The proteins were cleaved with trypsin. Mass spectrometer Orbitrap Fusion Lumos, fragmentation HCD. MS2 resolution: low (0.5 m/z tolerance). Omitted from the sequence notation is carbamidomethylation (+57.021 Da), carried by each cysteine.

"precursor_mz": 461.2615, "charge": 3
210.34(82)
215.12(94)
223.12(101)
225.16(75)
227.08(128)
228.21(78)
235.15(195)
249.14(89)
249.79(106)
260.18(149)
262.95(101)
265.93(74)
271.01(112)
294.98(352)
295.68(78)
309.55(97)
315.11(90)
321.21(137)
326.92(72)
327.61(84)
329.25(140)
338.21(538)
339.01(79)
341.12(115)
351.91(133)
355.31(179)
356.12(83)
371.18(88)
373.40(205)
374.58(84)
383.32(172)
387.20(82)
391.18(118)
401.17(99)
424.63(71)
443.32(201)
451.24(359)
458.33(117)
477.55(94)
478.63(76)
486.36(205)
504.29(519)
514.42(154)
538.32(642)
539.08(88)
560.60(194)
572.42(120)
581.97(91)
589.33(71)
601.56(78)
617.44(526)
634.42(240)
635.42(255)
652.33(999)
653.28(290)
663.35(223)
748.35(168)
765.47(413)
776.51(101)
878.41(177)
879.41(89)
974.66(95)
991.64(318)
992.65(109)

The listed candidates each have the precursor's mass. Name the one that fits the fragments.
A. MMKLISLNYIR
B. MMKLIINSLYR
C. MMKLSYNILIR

MMKLIINSLYR, option B. For the b and y ions, the match counts are 11 for A, 15 for B and 10 for C.

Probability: 0.99
Explained peaks: 235.15 -> a2, 309.55 -> b5(2+), 321.21 -> y2-NH3, 326.92 -> y5(2+), 338.21 -> y2, 383.32 -> y6(2+), 391.18 -> b3, 451.24 -> y3, 504.29 -> b4, 538.32 -> y4, 560.60 -> y9(2+), 589.33 -> a5, 617.44 -> b5, 652.33 -> y5, 653.28 -> y5 13C, 765.47 -> y6, 991.64 -> y8, 992.65 -> y8 13C